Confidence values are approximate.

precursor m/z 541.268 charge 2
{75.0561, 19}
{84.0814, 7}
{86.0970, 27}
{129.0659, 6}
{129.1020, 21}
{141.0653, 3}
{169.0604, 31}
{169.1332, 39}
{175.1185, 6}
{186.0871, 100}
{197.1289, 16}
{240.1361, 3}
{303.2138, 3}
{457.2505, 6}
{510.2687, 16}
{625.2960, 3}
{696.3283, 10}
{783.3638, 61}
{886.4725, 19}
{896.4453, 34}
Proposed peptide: GQISADYATR [confident]
Elemental formula: C45H72N14O17
Calculated monoisotopic mass: 1080.5200 Da
Bond coverage: 6 of 9
Organism: Pseudomonas putida
Observed mass: 1080.521 Da
Residues the ladder does not order: G1-Q2, Y7-T9
Fragment ions: b2 at 186.0871, y7 at 783.3638, y8 at 896.4453, b2-NH3 at 169.0604, L/I immonium at 86.0970, y4 at 510.2687, y6 at 696.3283, y1 at 175.1185, y5 at 625.2960

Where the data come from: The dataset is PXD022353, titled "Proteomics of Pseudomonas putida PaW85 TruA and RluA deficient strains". Sample species: Pseudomonas putida KT2440. Experimental condition: strain: PaW85 (KT2440 isogenic); material: whole cells; genotype: wild type; medium: M9 glucose + casamino acids; time: mid-log phase. The protease used was trypsin. Instrument of acquisition: LTQ Orbitrap XL.